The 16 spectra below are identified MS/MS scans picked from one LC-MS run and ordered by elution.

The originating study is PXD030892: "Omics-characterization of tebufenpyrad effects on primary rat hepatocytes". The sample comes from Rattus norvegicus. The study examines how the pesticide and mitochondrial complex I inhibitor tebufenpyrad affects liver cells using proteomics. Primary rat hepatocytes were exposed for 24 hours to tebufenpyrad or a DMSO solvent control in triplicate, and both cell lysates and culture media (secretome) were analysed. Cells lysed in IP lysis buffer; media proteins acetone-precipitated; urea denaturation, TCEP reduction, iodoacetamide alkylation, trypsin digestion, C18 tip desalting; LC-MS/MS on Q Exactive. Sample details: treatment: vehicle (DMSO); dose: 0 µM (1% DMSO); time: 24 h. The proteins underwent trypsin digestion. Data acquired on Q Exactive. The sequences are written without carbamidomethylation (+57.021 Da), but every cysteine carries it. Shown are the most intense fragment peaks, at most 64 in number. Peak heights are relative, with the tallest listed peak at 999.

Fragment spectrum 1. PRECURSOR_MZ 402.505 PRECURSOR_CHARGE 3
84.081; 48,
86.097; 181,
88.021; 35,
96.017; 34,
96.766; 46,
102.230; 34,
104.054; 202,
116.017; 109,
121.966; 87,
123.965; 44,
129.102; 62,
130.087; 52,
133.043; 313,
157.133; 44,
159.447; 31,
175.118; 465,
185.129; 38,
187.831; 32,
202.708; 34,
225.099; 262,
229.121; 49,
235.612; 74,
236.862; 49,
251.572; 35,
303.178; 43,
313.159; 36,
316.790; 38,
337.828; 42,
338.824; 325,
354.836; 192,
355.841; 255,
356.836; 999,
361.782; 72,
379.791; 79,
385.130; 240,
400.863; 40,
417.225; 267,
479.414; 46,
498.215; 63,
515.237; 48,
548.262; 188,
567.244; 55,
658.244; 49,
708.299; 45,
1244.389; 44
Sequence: SHCICMNQR (very high, 99%)
Marked peaks: 175.118 -> y1; 133.043 -> imm C(cam); 417.225 -> y3; 225.099 -> b2; 385.130 -> b3; 104.054 -> imm M; 548.262 -> y4; 86.097 -> imm L/I; 498.215 -> b4; 658.244 -> b5; 708.299 -> y5; 303.178 -> y2

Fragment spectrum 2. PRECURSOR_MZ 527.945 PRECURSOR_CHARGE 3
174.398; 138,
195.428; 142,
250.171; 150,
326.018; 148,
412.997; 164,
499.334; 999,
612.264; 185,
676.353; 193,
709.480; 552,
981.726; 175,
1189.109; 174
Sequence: (-17.03)-QRDQTCTPIPVKR (high, 90%)
Marked peaks: 499.334 -> y4; 709.480 -> y6; 612.264 -> b5; 250.171 -> y4^2

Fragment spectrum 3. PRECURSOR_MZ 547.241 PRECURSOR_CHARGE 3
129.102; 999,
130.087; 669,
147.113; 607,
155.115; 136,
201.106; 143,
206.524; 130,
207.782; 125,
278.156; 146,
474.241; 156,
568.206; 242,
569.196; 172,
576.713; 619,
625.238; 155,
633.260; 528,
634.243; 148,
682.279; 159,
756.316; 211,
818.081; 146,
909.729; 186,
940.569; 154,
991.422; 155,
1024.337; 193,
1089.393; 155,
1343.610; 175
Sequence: KCCEDGMRDIPMK (very high, 99%)
Marked peaks: 129.102 -> y1-H2O; 130.087 -> y1-NH3; 576.713 -> b9^2; 147.113 -> y1; 633.260 -> b10^2; 568.206 -> b9-NH3^2; 756.316 -> y12^2; 474.241 -> y8^2; 278.156 -> y2

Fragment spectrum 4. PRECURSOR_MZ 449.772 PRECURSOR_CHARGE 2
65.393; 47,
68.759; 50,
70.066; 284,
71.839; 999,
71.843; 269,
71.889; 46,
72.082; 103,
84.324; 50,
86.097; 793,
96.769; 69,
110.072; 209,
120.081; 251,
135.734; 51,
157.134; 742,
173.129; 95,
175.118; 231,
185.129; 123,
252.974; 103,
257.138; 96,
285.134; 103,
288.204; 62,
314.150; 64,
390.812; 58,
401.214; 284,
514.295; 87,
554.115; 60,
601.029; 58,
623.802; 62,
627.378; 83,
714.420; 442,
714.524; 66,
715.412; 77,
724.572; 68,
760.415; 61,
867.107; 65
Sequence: AISLLPER (very high, 99%)
Marked peaks: 86.097 -> imm L/I; 157.134 -> a2; 714.420 -> y6; 401.214 -> y3; 70.066 -> imm P; 175.118 -> y1; 185.129 -> b2; 514.295 -> y4; 627.378 -> y5

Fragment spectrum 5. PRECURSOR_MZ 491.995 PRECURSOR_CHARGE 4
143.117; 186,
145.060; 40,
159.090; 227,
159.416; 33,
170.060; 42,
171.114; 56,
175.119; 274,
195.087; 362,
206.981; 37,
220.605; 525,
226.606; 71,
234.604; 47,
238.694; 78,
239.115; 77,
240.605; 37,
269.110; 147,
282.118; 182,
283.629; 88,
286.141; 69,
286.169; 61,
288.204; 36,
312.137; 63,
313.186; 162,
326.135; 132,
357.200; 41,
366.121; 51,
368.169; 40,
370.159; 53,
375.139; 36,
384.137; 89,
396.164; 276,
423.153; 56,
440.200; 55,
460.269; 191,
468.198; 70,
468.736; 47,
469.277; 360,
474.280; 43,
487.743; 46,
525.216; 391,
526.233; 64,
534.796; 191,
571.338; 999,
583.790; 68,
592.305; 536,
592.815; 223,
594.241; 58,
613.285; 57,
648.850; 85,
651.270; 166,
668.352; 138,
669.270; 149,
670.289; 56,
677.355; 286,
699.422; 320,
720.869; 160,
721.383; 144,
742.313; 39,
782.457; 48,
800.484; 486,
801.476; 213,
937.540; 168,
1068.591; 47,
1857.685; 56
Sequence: HGSWGSGLDMHTKPWIR (very high, 99%)
Marked peaks: 571.338 -> y4; 592.305 -> y9^2; 800.484 -> y6; 525.216 -> b5; 195.087 -> b2; 469.277 -> y7^2; 699.422 -> y5; 677.355 -> y11^2; 175.119 -> y1; 159.090 -> imm W; 460.269 -> y7-H2O^2; 534.796 -> y8^2; 143.117 -> int GL-CO; 282.118 -> b3; 937.540 -> y7; 651.270 -> b7-H2O; 313.186 -> y7^3; 720.869 -> y12^2; 669.270 -> b7; 668.352 -> y11-H2O^2; 326.135 -> b7-H2O^2; 648.850 -> y10^2; 239.115 -> int HT; 468.198 -> b4; 286.141 -> int GLD; 583.790 -> y9-NH3^2; 286.169 -> y4^2; 594.241 -> b6-H2O; 171.114 -> int GL; 440.200 -> a4; 782.457 -> y6-H2O; 234.604 -> b4^2; 1068.591 -> y8; 487.743 -> prec-NH3^4; 474.280 -> y3; 145.060 -> int GS; 288.204 -> y2

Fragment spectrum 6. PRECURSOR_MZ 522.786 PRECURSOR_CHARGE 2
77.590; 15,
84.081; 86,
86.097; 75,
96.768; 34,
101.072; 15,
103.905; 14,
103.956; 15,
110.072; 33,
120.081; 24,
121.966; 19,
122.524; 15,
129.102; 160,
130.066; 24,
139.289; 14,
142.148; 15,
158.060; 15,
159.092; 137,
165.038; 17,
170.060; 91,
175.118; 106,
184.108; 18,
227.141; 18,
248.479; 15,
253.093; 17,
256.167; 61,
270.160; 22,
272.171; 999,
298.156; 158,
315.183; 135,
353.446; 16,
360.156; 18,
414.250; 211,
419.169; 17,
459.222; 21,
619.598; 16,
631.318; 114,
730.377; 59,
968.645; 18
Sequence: WKVPFDPR (high, 95%)
Marked peaks: 272.171 -> y2; 414.250 -> b3; 298.156 -> b2-NH3; 159.092 -> imm W; 315.183 -> b2; 631.318 -> y5; 175.118 -> y1; 84.081 -> imm K-NH3; 730.377 -> y6; 120.081 -> imm F; 459.222 -> int VPFD; 360.156 -> int PFD

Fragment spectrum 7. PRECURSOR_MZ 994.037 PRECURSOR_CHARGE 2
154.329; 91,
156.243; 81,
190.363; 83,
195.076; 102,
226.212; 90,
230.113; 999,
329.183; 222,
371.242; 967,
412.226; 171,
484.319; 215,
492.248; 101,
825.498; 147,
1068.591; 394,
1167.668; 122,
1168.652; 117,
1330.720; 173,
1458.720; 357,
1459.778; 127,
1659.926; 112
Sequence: TQVTVQYVQDNGAVIPVR (high, 90%)
Marked peaks: 230.113 -> b2; 371.242 -> y3; 1068.591 -> y10; 329.183 -> b3; 484.319 -> y4; 1330.720 -> y12; 412.226 -> b4-H2O; 825.498 -> y8; 1167.668 -> y11; 492.248 -> int TVQY

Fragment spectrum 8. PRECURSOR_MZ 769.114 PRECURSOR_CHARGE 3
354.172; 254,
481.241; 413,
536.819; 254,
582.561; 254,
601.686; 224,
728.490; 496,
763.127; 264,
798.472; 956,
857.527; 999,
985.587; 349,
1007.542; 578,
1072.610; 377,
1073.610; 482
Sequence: (-17.03)-QVGNVTKPTVIISQEGGKVVIR (high, 90%)
Marked peaks: 857.527 -> y8; 798.472 -> y15^2; 1007.542 -> b10; 728.490 -> y7; 1073.610 -> y10 isotope; 481.241 -> b5; 1072.610 -> y10; 985.587 -> y9; 536.819 -> y10^2

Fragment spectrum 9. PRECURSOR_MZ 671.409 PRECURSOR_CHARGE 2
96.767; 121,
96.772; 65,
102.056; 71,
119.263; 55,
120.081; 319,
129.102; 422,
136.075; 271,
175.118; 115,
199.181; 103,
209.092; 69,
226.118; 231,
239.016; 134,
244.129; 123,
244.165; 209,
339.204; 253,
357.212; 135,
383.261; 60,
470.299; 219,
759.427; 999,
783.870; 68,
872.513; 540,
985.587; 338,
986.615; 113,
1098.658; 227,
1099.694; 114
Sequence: DKLILPSIISSR (high, 90%)
Marked peaks: 759.427 -> y7; 872.513 -> y8; 985.587 -> y9; 339.204 -> b3-H2O; 226.118 -> b2-H2O; 470.299 -> b4; 357.212 -> b3; 244.129 -> b2; 175.118 -> y1

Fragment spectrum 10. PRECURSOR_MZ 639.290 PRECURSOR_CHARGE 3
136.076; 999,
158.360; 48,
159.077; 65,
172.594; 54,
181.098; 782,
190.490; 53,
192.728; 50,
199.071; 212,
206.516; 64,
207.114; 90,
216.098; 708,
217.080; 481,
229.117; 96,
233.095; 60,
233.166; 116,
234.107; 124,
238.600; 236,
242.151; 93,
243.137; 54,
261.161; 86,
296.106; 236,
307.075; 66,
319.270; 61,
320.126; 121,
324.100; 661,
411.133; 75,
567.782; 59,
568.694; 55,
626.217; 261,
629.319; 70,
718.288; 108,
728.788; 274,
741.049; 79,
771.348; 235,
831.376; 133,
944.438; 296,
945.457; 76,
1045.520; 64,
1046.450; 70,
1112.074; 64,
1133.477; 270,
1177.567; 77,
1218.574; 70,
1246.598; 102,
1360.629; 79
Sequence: YCSSQIDAEMRDILQS (high, 90%)
Marked peaks: 136.076 -> imm Y; 216.098 -> y2-H2O; 324.100 -> b2; 217.080 -> y2-NH3; 728.788 -> b12^2; 626.217 -> b5; 296.106 -> a2; 234.107 -> y2; 229.117 -> int ID; 1177.567 -> y10; 411.133 -> b3

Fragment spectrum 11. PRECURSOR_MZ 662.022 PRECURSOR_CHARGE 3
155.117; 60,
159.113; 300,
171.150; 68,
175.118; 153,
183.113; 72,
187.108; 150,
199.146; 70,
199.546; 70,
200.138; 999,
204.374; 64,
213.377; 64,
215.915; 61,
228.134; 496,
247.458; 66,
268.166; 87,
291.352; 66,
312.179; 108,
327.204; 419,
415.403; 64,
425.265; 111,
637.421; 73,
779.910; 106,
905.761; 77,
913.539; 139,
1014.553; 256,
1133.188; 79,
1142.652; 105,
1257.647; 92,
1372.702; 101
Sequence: NLVVSVDDGATFEIVLHR (very high, 99%)
Marked peaks: 200.138 -> a2; 228.134 -> b2; 327.204 -> b3; 159.113 -> int VS-CO; 1014.553 -> y8; 175.118 -> y1; 187.108 -> int VS; 913.539 -> y7; 425.265 -> y3; 312.179 -> y2; 779.910 -> y14^2; 1142.652 -> y10; 1372.702 -> y12; 1257.647 -> y11; 637.421 -> y5; 199.146 -> int VV; 171.150 -> int VV-CO

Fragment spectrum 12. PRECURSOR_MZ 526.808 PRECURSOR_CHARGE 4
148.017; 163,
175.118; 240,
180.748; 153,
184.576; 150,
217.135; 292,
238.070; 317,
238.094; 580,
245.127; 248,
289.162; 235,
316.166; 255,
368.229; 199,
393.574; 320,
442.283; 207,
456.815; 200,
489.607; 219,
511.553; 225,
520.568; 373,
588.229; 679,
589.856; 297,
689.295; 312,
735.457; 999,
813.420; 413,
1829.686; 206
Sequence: SGIHTFLGIPFAKPPVGPLR (high, 90%)
Marked peaks: 735.457 -> y7; 813.420 -> b8; 393.574 -> y11^3; 589.856 -> y11^2; 316.166 -> int PFA; 175.118 -> y1; 489.607 -> b14^3; 442.283 -> y4; 368.229 -> y7^2

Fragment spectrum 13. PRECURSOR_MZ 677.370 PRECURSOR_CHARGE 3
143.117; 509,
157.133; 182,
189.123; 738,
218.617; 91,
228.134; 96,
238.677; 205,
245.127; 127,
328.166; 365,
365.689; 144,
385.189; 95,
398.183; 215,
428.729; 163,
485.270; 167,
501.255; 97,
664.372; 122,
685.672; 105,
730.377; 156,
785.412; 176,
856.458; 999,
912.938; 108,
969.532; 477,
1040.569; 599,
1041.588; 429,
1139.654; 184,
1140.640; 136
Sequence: GSRIEIEAIAVQGPFTTAGL (high, 90%)
Marked peaks: 856.458 -> b8; 189.123 -> y2; 1040.569 -> b10; 969.532 -> b9; 1139.654 -> b11; 785.412 -> b7; 485.270 -> b9^2; 428.729 -> b8^2; 245.127 -> int PF; 228.134 -> int VQ

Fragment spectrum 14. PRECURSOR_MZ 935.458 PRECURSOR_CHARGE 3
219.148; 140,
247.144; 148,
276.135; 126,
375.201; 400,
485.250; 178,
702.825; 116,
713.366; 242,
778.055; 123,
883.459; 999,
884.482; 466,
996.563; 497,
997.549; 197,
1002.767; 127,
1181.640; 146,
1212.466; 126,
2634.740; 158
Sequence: VFQPTPCSEEFVTTNALGLVEFYR (high, 90%)
Marked peaks: 883.459 -> y7; 996.563 -> y8; 375.201 -> b3; 713.366 -> y5; 485.250 -> y3; 247.144 -> b2; 1181.640 -> y10; 219.148 -> a2; 276.135 -> int FQ

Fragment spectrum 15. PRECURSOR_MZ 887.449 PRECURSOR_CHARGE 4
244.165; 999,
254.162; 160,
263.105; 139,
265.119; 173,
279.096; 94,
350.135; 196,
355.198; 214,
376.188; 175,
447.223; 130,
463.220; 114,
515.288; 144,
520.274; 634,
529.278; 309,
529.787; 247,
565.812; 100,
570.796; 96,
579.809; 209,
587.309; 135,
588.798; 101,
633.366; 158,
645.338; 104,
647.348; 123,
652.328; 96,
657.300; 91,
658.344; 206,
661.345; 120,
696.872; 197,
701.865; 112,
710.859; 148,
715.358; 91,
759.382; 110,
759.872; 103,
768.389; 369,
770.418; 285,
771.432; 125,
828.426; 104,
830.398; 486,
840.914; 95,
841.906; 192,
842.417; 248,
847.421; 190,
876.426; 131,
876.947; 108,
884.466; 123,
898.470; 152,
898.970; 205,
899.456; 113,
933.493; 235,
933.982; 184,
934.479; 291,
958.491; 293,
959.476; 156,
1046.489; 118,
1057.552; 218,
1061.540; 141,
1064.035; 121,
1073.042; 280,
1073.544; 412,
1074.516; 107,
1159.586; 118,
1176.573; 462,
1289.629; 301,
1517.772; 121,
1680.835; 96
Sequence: RPWFAGDKVTYVDFLAYDILDQYHIFEPK (very high, 99%)
Marked peaks: 244.165 -> y2; 520.274 -> y4; 830.398 -> b7; 1176.573 -> y9; 1073.544 -> b18^2 isotope; 768.389 -> b13^2; 529.278 -> b9^2; 1289.629 -> y10; 958.491 -> b8; 934.479 -> b16^2 isotope; 770.418 -> y6; 1073.042 -> b18^2; 933.493 -> y7; 1057.552 -> b9; 355.198 -> y3-H2O; 579.809 -> b10^2; 658.344 -> b5; 898.970 -> b15^2 isotope; 350.135 -> int AYD; 841.906 -> b14^2; 933.982 -> b16^2; 376.188 -> int DFL; 265.119 -> int TY; 254.162 -> b2; 633.366 -> y5; 898.470 -> b15^2; 710.859 -> b12^2; 1061.540 -> y8; 263.105 -> int DF; 587.309 -> b4; 876.426 -> y14^2; 447.223 -> int DFLA; 1064.035 -> y17^2; 1517.772 -> y12; 661.345 -> b11^2; 463.220 -> int LAYD; 701.865 -> y11^2; 759.382 -> y12^2; 645.338 -> y10^2; 759.872 -> b13-NH3^2; 588.798 -> y9^2; 652.328 -> b11-H2O^2; 570.796 -> b10-H2O^2; 1680.835 -> y13; 840.914 -> y13^2; 279.096 -> int YD; 715.358 -> b6

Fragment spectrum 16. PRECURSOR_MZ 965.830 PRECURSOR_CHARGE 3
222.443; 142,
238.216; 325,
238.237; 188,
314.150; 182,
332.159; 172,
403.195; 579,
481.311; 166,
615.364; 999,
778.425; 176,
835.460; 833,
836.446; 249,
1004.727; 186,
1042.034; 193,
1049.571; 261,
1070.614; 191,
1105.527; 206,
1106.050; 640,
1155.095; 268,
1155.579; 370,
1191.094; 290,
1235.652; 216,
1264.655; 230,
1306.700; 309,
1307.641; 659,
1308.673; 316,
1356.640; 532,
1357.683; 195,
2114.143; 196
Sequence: IAPSFAVESMEDALKAADTIGYPVMIR (high, 90%)
Marked peaks: 615.364 -> y5; 835.460 -> y7; 1307.641 -> y24^2; 403.195 -> int APSF; 1306.700 -> y12; 1155.095 -> y21^2; 1049.571 -> y9; 1235.652 -> y11; 1105.527 -> y20^2; 314.150 -> int PSF-H2O; 778.425 -> y6; 332.159 -> int PSF